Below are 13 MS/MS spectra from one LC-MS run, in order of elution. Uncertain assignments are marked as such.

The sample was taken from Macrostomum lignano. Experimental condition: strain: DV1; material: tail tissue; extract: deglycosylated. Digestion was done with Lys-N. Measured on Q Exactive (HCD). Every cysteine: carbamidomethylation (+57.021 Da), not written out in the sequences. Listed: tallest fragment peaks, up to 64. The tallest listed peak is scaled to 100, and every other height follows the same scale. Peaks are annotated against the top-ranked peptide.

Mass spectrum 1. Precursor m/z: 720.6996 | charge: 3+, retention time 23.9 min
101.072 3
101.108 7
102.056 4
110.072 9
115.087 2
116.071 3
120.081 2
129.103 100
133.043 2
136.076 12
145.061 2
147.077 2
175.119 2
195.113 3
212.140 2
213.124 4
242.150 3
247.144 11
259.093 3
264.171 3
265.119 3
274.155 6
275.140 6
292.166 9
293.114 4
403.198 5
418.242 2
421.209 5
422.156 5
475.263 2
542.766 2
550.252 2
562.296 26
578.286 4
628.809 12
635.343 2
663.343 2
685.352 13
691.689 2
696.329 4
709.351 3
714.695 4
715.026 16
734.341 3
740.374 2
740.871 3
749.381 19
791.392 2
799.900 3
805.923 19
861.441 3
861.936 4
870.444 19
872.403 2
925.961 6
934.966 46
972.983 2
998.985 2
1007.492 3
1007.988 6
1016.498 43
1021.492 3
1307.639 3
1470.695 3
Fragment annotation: 475.263 is y4 | 562.296 is y5 +S | 734.341 is y7 +GD | 542.766 is y10²⁺ +GRH | 578.286 is y11²⁺ +A | 628.809 is y12²⁺ +T | 685.352 is y13²⁺ +I | 749.381 is y14²⁺ +Q | 805.923 is y15²⁺ +L | 870.444 is y16²⁺ +E | 934.966 is y17²⁺ +E | 1016.498 is y18²⁺ +Y | 292.166 is b2 +KY | 421.209 is b3 +E | 550.252 is b4 +E | 791.392 is b6 +LQ | 799.900 is b14²⁺ | 740.374 is y14-H2O²⁺ | 740.871 is y14-NH3²⁺ | 861.441 is y16-H2O²⁺ | 861.936 is y16-NH3²⁺ | 925.961 is y17-H2O²⁺ | 1007.492 is y18-H2O²⁺ | 1007.988 is y18-NH3²⁺ | 274.155 is b2-H2O | 275.140 is b2-NH3 | 403.198 is b3-H2O | 101.108 is a1 | 264.171 is a2 | 714.695 is p-H2O³⁺ | 715.026 is p-NH3³⁺ | 242.150 is int LQ | 259.093 is int EE | 265.119 is int YE-CO | 293.114 is int YE | 422.156 is int YEE | 101.072 is Q immonium | 102.056 is E immonium | 110.072 is H immonium | 136.076 is Y immonium
Suggested sequence: KYEELQITAGRHGDSVRNS
ID confidence: confident, 99%
Mods: none
Elemental formula: C90H146N30O32
Precursor neutral mass: 2159.077 Da

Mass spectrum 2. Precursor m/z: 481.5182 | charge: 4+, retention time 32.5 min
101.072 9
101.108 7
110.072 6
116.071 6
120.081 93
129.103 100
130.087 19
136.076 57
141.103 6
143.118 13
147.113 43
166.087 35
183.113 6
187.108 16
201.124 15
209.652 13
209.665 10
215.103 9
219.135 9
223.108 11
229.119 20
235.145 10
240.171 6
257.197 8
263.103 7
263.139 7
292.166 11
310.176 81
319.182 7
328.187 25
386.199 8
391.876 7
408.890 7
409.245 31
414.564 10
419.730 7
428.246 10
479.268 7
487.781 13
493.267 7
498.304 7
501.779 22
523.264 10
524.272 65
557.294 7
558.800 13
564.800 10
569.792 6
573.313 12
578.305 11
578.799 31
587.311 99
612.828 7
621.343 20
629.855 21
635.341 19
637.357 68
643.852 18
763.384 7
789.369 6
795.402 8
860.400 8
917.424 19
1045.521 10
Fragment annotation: 147.113 is y1 +K | 310.176 is y2 +Y | 409.245 is y3 +V | 524.272 is y4 +D | 637.357 is y5 +L | 319.182 is y5²⁺ | 257.197 is b2 +KK | 129.103 is b2²⁺ | 428.246 is b8²⁺ | 501.779 is b9²⁺ +F | 558.800 is b10²⁺ +N | 587.311 is b11²⁺ +G | 391.876 is b11³⁺ | 643.852 is b12²⁺ +L | 130.087 is y1-NH3 | 292.166 is y2-H2O | 240.171 is b2-NH3 | 419.730 is b8-NH3²⁺ | 493.267 is b9-NH3²⁺ | 578.305 is b11-H2O²⁺ | 578.799 is b11-NH3²⁺ | 635.341 is b12-NH3²⁺ | 101.108 is a1 | 187.108 is int DV-CO | 201.124 is int LD-CO | 215.103 is int DV | 229.119 is int LD | 235.145 is int VY-CO | 263.139 is int VY | 328.187 is int LDV | 101.072 is Q immonium | 120.081 is F immonium | 136.076 is Y immonium
Suggested sequence: KKGAGERQFNGLLDVYK
ID confidence: confident, 99%
Mods: none
Elemental formula: C86H139N25O25
Precursor neutral mass: 1922.044 Da

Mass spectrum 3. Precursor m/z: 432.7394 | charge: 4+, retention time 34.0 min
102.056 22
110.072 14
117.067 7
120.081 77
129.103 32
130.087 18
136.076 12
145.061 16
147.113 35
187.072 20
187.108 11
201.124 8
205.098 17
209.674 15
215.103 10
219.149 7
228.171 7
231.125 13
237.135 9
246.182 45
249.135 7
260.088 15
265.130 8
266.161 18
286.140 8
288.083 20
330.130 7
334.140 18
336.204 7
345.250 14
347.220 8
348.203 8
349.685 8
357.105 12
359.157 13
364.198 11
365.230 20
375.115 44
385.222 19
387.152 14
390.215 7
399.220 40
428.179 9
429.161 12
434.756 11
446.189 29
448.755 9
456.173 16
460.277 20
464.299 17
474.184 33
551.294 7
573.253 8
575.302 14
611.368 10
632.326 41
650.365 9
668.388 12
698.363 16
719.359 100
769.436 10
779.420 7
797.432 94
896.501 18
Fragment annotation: 147.113 is y1 +K | 246.182 is y2 +V | 345.250 is y3 +V | 460.277 is y4 +D | 575.302 is y5 +D | 632.326 is y6 +G | 719.359 is y7 +S | 266.161 is b2 +KH | 365.230 is b3 +V | 464.299 is b4 +V | 611.368 is b5 +F | 668.388 is b6 +G | 797.432 is b7 +E | 399.220 is b7²⁺ | 896.501 is b8 +V | 448.755 is b8²⁺ | 385.222 is b11³⁺ +ISG | 129.103 is y1-H2O | 130.087 is y1-NH3 | 228.171 is y2-H2O | 249.135 is b2-NH3 | 347.220 is b3-H2O | 348.203 is b3-NH3 | 779.420 is b7-H2O | 390.215 is b7-H2O²⁺ | 769.436 is a7 | 117.067 is int SG-CO | 145.061 is int SG | 187.072 is int GE | 187.108 is int DV-CO | 201.124 is int IS | 205.098 is int FG | 215.103 is int DV | 237.135 is int HV | 260.088 is int SGD | 286.140 is int GEV | 288.083 is int GDD | 330.130 is int DDV | 334.140 is int FGE | 336.204 is int HVV | 375.115 is int SGDD | 387.152 is int GDDV | 102.056 is E immonium | 110.072 is H immonium | 120.081 is F immonium
Suggested sequence: KHVVFGEVISGDDVVK
ID confidence: confident, 99%
Mods: none
Elemental formula: C78H126N20O24
Precursor neutral mass: 1726.928 Da

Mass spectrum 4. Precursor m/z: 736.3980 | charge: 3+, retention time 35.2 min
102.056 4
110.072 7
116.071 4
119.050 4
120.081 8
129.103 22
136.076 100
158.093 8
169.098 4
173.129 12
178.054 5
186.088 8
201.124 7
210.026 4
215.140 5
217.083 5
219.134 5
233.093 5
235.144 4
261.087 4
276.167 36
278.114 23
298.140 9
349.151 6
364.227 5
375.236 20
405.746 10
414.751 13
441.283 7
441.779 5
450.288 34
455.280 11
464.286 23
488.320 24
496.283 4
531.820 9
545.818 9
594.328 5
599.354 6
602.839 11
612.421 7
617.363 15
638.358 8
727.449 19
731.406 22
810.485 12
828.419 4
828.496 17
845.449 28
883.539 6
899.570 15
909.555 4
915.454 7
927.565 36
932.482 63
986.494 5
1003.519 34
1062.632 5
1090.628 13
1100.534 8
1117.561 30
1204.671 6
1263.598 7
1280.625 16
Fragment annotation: 276.167 is y2 +RT | 375.236 is y3 +V | 488.320 is y4 +L | 617.363 is y5 +E | 731.406 is y6 +N | 845.449 is y7 +N | 932.482 is y8 +S | 1003.519 is y9 +A | 1117.561 is y10 +N | 1280.625 is y11 +Y | 612.421 is b5 | 727.449 is b6 +D | 364.227 is b6²⁺ | 828.496 is b7 +T | 414.751 is b7²⁺ | 927.565 is b8 +V | 464.286 is b8²⁺ | 1090.628 is b9 +Y | 545.818 is b9²⁺ | 1204.671 is b10 +N | 602.839 is b10²⁺ | 638.358 is b11²⁺ +A | 102.056 is y1-H2O | 599.354 is y5-H2O | 828.419 is y7-NH3 | 915.454 is y8-NH3 | 986.494 is y9-NH3 | 1100.534 is y10-NH3 | 1263.598 is y11-NH3 | 810.485 is b7-H2O | 405.746 is b7-H2O²⁺ | 909.555 is b8-H2O | 455.280 is b8-H2O²⁺ | 594.328 is b10-NH3²⁺ | 899.570 is a8 | 1062.632 is a9 | 158.093 is int NA-CO | 173.129 is int TV-CO | 186.088 is int NA | 201.124 is int TV | 217.083 is int DT | 278.114 is int YN | 349.151 is int YNA | 136.076 is Y immonium
Suggested sequence: KTRIIDTVYNASNNELVRT
ID confidence: confident, 99%
Mods: none
Elemental formula: C94H159N29O32
Precursor neutral mass: 2206.172 Da

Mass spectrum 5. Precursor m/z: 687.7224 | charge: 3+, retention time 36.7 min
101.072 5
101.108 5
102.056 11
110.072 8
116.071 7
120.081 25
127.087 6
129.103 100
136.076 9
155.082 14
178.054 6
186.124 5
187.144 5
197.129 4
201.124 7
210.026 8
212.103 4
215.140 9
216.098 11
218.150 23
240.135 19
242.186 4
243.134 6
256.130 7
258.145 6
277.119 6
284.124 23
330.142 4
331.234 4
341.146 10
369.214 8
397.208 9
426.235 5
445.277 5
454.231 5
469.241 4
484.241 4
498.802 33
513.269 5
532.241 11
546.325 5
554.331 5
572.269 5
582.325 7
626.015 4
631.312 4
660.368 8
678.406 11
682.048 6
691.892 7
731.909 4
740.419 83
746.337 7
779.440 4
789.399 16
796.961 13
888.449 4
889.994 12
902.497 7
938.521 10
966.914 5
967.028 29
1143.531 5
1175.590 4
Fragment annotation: 116.071 is y1 +P | 498.802 is y9²⁺ | 691.892 is y13²⁺ | 740.419 is y14²⁺ +P | 796.961 is y15²⁺ +I | 889.994 is y17²⁺ +GE | 938.521 is y18²⁺ +P | 626.015 is y18³⁺ | 967.028 is y19²⁺ +G | 186.124 is b2 +KG | 469.241 is b5 +PGE | 582.325 is b6 +I | 155.082 is y2-H2O | 678.406 is y6-NH3 | 731.909 is y14-NH3²⁺ | 101.108 is a1 | 554.331 is a6 | 682.048 is p-NH3³⁺ | 212.103 is int GPG | 284.124 is int PGE | 341.146 is int GPGE | 369.214 is int PGLT | 397.208 is int PGEI | 484.241 is int PGLTD | 102.056 is E immonium
Suggested sequence: KGPGEIPGLTDTTVPRRLGP
ID confidence: fairly confident, 90%
Mods: none
Elemental formula: C90H153N27O28
Precursor neutral mass: 2060.145 Da

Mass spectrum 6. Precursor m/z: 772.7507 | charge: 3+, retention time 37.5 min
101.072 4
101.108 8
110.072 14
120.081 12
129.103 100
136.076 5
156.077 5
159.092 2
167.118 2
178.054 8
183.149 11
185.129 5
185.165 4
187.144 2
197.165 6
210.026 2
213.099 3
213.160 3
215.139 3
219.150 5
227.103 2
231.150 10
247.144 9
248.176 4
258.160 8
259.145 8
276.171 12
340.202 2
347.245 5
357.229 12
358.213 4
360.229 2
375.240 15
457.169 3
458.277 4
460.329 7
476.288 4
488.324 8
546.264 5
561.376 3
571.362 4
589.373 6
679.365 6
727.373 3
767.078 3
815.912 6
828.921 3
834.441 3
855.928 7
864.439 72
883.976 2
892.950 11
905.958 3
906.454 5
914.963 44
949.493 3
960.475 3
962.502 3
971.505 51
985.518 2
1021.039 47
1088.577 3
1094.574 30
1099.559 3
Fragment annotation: 546.264 is y5 | 960.475 is y9 | 679.365 is y12²⁺ +QIR | 815.912 is y15²⁺ +GSE | 864.439 is y16²⁺ +P | 914.963 is y17²⁺ +T | 971.505 is y18²⁺ +I | 1021.039 is y19²⁺ +V | 1094.574 is y20²⁺ +F | 276.171 is b2 +KF | 375.240 is b3 +V | 488.324 is b4 +I | 589.373 is b5 +T | 1099.559 is y10-NH3 | 855.928 is y16-NH3²⁺ | 905.958 is y17-H2O²⁺ | 906.454 is y17-NH3²⁺ | 962.502 is y18-H2O²⁺ | 258.160 is b2-H2O | 259.145 is b2-NH3 | 357.229 is b3-H2O | 358.213 is b3-NH3 | 571.362 is b5-H2O | 101.108 is a1 | 248.176 is a2 | 347.245 is a3 | 460.329 is a4 | 561.376 is a5 | 767.078 is p-NH3³⁺ | 185.165 is int VI-CO | 187.144 is int IT-CO | 213.160 is int VI | 215.139 is int IT | 219.150 is int FV-CO | 247.144 is int FV | 360.229 is int FVI | 101.072 is Q immonium | 120.081 is F immonium
Suggested sequence: KFVITPGSEQIRATIERDGQA
ID confidence: fairly confident, 90%
Mods: none
Elemental formula: C100H166N30O33
Precursor neutral mass: 2315.230 Da

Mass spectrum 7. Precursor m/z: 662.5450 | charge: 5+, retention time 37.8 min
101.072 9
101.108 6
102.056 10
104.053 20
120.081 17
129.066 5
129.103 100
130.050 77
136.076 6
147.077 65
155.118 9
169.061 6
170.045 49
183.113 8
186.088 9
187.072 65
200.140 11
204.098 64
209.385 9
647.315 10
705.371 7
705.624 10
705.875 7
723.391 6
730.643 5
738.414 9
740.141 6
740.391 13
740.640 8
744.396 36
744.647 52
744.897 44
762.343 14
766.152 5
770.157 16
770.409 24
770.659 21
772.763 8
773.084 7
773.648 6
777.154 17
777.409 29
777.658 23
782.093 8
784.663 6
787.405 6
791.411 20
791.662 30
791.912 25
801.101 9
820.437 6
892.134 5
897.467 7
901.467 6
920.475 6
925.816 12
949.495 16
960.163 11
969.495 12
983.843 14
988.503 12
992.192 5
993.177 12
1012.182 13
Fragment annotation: 147.077 is y1 +Q | 204.098 is y2 +G | 200.140 is b2 +KA | 647.315 is b7 | 762.343 is b8 +D | 992.192 is b29³⁺ | 129.066 is y1-H2O | 130.050 is y1-NH3 | 186.088 is y2-H2O | 187.072 is y2-NH3 | 183.113 is b2-NH3 | 920.475 is b19-NH3²⁺ | 101.108 is a1 | 101.072 is Q immonium | 104.053 is M immonium | 120.081 is F immonium
Suggested sequence: KAGFAGDDAPRAVFPSIVGRPRHQGVMVGMGQ
ID confidence: tentative, 60%
Precursor neutral mass: 3307.689 Da

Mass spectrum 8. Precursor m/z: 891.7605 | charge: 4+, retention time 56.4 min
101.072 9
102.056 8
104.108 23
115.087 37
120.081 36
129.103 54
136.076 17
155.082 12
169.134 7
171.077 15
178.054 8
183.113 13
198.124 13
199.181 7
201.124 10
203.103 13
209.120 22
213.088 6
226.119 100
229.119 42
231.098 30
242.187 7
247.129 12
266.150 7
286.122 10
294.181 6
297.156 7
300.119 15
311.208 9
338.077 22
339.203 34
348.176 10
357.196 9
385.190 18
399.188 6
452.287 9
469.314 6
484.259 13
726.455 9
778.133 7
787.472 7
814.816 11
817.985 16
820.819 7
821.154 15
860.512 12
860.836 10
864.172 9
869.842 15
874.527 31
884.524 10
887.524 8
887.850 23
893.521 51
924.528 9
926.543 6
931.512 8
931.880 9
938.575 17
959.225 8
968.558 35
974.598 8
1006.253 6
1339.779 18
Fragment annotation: 247.129 is y2 +EV | 348.176 is y3 +T | 242.187 is b2 +KI | 469.314 is b5 +GGI | 726.455 is b8 +GTV | 817.985 is b17²⁺ | 874.527 is b18²⁺ +L | 938.575 is b19²⁺ +K | 820.819 is b25³⁺ | 869.842 is b26³⁺ +F | 1339.779 is b27²⁺ +A | 893.521 is b27³⁺ | 968.558 is b29³⁺ +PQ | 1006.253 is b30³⁺ +I | 229.119 is y2-H2O | 339.203 is b4-NH3 | 452.287 is b5-NH3 | 286.122 is int PGM | 297.156 is int APQ | 385.190 is int PGMV | 484.259 is int PGMVV | 101.072 is Q immonium | 102.056 is E immonium | 120.081 is F immonium | 821.154 is b25³⁺ iso1
Suggested sequence: KIGGIGTVPVGRVETGILKPGMVVTFAPQILSTEV
ID confidence: fairly confident, 90%
Mods: none
Elemental formula: C162H275N41O46S
Precursor neutral mass: 3563.013 Da

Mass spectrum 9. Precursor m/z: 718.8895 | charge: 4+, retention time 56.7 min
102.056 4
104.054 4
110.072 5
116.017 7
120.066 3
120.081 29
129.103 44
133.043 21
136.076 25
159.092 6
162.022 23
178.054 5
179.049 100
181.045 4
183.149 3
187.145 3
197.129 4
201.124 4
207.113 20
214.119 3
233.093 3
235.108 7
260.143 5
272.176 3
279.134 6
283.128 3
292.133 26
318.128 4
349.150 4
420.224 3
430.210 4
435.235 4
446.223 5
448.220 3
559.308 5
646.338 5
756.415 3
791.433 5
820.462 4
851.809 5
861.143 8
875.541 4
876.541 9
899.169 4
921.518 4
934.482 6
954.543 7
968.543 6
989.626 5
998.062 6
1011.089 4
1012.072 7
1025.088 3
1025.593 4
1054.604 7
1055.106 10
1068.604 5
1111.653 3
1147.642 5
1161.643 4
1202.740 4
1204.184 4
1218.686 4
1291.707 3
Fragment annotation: 179.049 is y1 +C | 292.133 is y2 +I | 934.482 is y7 | 260.143 is b2 +KM | 446.223 is b3 +W | 559.308 is b4 +L | 646.338 is b5 +S | 756.415 is b13²⁺ | 861.143 is b23³⁺ | 102.056 is E immonium | 104.054 is M immonium | 120.081 is F immonium | 133.043 is C(cam) immonium | 159.092 is W immonium
Suggested sequence: KMWLSPNGTIRNILGGTVFREPIIC
ID confidence: fairly confident, 90%
Mods: only the fixed ones
Elemental formula: C129H210N36O34S2
Precursor neutral mass: 2871.529 Da

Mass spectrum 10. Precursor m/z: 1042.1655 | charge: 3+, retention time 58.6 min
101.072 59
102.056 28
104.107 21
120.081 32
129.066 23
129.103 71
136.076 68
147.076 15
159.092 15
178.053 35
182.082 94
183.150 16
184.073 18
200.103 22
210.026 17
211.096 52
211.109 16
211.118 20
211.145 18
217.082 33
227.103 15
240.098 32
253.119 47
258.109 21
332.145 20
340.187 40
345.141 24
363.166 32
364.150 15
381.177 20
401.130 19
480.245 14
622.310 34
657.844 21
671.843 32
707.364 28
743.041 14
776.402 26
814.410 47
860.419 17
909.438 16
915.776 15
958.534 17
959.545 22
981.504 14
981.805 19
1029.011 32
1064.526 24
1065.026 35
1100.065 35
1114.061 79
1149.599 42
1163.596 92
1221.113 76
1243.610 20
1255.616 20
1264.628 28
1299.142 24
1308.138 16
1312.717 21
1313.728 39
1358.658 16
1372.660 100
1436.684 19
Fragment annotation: 182.082 is y1 +Y | 253.119 is y2 +A | 381.177 is y3 +Q | 1243.610 is b10 | 622.310 is b10²⁺ | 671.843 is b11²⁺ +V | 707.364 is b12²⁺ +A | 1029.011 is b18²⁺ | 1064.526 is b19²⁺ +A | 1114.061 is b20²⁺ +V | 1163.596 is b21²⁺ +V | 1221.113 is b22²⁺ +D | 1264.628 is b23²⁺ +S | 1308.138 is b24²⁺ +S | 1372.660 is b25²⁺ +E | 1436.684 is b26²⁺ +Q | 363.166 is y3-H2O | 364.150 is y3-NH3 | 1255.616 is b23-H2O²⁺ | 1299.142 is b24-H2O²⁺ | 200.103 is int QA | 217.082 is int SE | 240.098 is int EQ-H2O | 258.109 is int EQ | 345.141 is int SEQ | 101.072 is Q immonium | 102.056 is E immonium | 120.081 is F immonium | 136.076 is Y immonium | 1065.026 is b19²⁺ iso1
Suggested sequence: KGDYFRYLAEVASGVERDAVVDSSEQAY
ID confidence: fairly confident, 90%
Mods: none
Elemental formula: C137H206N36O48
Precursor neutral mass: 3123.475 Da

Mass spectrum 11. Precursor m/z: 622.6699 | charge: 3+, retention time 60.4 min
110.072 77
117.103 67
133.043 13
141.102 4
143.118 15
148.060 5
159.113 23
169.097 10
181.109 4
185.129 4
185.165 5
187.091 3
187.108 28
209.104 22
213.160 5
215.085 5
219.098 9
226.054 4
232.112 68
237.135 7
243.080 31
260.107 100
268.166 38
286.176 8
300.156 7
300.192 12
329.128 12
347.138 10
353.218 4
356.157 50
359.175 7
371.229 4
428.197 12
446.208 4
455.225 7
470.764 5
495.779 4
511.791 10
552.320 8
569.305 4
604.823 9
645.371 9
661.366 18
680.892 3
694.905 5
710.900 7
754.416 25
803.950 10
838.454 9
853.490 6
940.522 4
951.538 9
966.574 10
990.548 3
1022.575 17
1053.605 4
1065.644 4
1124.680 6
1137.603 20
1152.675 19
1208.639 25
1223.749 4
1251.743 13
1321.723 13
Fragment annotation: 148.060 is y1 +E | 219.098 is y2 +A | 356.157 is y3 +H | 455.225 is y4 +V | 838.454 is y7 +NRI | 951.538 is y8 +L | 1022.575 is y9 +A | 511.791 is y9²⁺ | 1137.603 is y10 +D | 569.305 is y10²⁺ | 1208.639 is y11 +A | 604.823 is y11²⁺ | 1321.723 is y12 +L | 661.366 is y12²⁺ | 710.900 is y13²⁺ +V | 754.416 is y14²⁺ +S | 803.950 is y15²⁺ +V | 260.107 is b2 +VC | 359.175 is b3 +V | 446.208 is b4 +S | 428.197 is b4-H2O | 232.112 is a2 | 159.113 is int VS-CO | 169.097 is int VS-H2O | 181.109 is int HA-CO | 185.129 is int LA | 185.165 is int VL-CO | 187.108 is int VS | 209.104 is int HA | 213.160 is int VL | 237.135 is int VH | 268.166 is int VSV-H2O | 286.176 is int VSV | 300.156 is int LAD | 300.192 is int SVL | 329.128 is int CVS-H2O | 347.138 is int CVS | 371.229 is int SVLA | 110.072 is H immonium | 133.043 is C(cam) immonium
Suggested sequence: VCVSVLADALNRIVHAE
ID confidence: confident, 99%
Mods: only the fixed ones
Elemental formula: C80H136N24O25S
Precursor neutral mass: 1864.988 Da

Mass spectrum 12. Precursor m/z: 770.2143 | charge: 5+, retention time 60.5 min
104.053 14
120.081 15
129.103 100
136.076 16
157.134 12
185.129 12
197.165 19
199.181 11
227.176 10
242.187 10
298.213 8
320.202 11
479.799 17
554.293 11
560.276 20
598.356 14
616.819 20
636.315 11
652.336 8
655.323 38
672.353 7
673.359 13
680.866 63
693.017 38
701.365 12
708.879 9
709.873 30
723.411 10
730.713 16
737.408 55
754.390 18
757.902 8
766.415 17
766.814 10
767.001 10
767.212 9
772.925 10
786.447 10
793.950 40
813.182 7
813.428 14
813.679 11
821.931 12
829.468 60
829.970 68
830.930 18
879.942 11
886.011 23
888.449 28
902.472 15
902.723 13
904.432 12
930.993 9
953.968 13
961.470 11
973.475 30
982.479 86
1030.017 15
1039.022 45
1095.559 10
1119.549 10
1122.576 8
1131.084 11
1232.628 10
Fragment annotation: 479.799 is y8²⁺ | 320.202 is y8³⁺ | 709.873 is y12²⁺ | 766.415 is y13²⁺ +L | 830.930 is y14²⁺ +E | 554.293 is y14³⁺ | 888.449 is y15²⁺ +D | 953.968 is y16²⁺ +M | 636.315 is y16³⁺ | 982.479 is y17²⁺ +G | 655.323 is y17³⁺ | 1039.022 is y18²⁺ +L | 693.017 is y18³⁺ | 1095.559 is y19²⁺ +I | 730.713 is y19³⁺ | 1131.084 is y20²⁺ +A | 754.390 is y20³⁺ | 242.187 is b2 +KI | 598.356 is b5 +LQD | 680.866 is b11²⁺ | 737.408 is b12²⁺ +I | 793.950 is b13²⁺ +I | 829.468 is b14²⁺ +A | 886.011 is b15²⁺ +I | 701.365 is y12-NH3²⁺ | 757.902 is y13-NH3²⁺ | 821.931 is y14-H2O²⁺ | 879.942 is y15-NH3²⁺ | 973.475 is y17-H2O²⁺ | 1030.017 is y18-H2O²⁺ | 1122.576 is y20-NH3²⁺ | 672.353 is b11-NH3²⁺ | 766.814 is p-NH3⁵⁺ | 157.134 is int IA-CO | 185.129 is int IA | 199.181 is int IL-CO | 227.176 is int IL | 298.213 is int IIA | 104.053 is M immonium | 136.076 is Y immonium | 829.970 is b14²⁺ iso1
Suggested sequence: KILQDYRSLQDIIAILGMDELSEEDRLTVSRAR
ID confidence: fairly confident, 90%
Mods: none
Elemental formula: C165H280N48O55S
Precursor neutral mass: 3846.035 Da

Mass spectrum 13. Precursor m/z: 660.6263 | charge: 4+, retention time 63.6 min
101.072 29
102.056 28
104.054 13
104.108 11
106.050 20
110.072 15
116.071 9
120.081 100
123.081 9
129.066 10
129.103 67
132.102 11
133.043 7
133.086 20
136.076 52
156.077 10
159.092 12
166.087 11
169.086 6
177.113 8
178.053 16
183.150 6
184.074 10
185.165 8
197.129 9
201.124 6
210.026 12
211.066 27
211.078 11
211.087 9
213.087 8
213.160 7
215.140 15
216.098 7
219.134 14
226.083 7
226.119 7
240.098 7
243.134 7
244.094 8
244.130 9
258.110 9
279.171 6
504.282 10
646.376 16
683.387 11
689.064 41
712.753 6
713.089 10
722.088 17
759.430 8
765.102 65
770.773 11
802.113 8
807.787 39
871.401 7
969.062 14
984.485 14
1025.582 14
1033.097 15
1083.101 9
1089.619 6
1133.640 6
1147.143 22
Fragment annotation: 106.050 is y1 +S | 219.134 is y2 +I | 244.130 is b2 +KD | 969.062 is b16²⁺ | 646.376 is b16³⁺ | 1033.097 is b17²⁺ +Q | 689.064 is b17³⁺ | 722.088 is b18³⁺ +V | 1147.143 is b19²⁺ +E | 765.102 is b19³⁺ | 807.787 is b20³⁺ +Q | 201.124 is y2-H2O | 226.119 is b2-H2O | 101.072 is Q immonium | 102.056 is E immonium
Suggested sequence: KDKLTDLELRVRQLLDQVEQIS
ID confidence: fairly confident, 90%
Mods: none
Elemental formula: C114H199N33O38
Precursor neutral mass: 2638.476 Da